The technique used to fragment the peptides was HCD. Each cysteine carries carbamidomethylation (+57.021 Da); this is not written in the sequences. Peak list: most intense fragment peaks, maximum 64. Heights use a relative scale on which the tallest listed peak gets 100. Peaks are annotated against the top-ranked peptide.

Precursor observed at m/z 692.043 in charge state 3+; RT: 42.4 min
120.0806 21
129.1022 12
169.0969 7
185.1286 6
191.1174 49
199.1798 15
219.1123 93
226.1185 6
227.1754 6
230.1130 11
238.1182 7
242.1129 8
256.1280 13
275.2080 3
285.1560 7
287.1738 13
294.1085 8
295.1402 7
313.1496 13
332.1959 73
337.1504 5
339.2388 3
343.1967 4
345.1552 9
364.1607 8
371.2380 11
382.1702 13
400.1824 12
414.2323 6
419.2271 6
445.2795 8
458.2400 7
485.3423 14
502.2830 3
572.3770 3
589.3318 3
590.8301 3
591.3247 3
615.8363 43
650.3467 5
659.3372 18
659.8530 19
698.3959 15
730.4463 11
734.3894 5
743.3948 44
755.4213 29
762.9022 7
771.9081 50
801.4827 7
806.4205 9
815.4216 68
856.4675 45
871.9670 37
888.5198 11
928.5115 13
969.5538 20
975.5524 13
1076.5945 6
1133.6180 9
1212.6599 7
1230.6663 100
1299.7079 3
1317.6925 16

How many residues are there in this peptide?
Residues: 22.

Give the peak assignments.
120.08 imm F
129.10 y1-H2O
169.10 PA internal
191.12 a2
199.18 LL-CO internal
219.11 b2
226.12 GPA internal
227.18 LL internal
230.11 SAA internal
238.12 PAS-H2O internal
242.11 SGP internal
256.13 PAS internal
275.21 y2
313.15 SGPA internal
332.20 b3
339.24 PLK internal
445.28 b4
485.34 y4
572.38 y5
589.33 b6
615.84 y13^2
650.35 y14-H2O^2
730.45 y7
734.39 y16-H2O^2
743.39 y16^2
762.90 y17-H2O^2
771.91 y17^2
801.48 y8
806.42 y18-H2O^2
815.42 y18^2
871.97 y19^2
888.52 y9
928.51 y20^2
975.55 y10
1076.59 y11
1133.62 y12
1212.66 y13-H2O
1230.67 y13
1299.71 y14-H2O
1317.69 y14

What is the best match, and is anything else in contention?
#1 AFLLSGPASPGTSSAASSPLKK | 0.99

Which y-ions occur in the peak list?
y2, y4, y5, y7, y8, y9, y10, y11, y12, y13, y14, y16, y17, y18, y19 and y20.

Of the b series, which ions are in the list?
b2, b3, b4 and b6.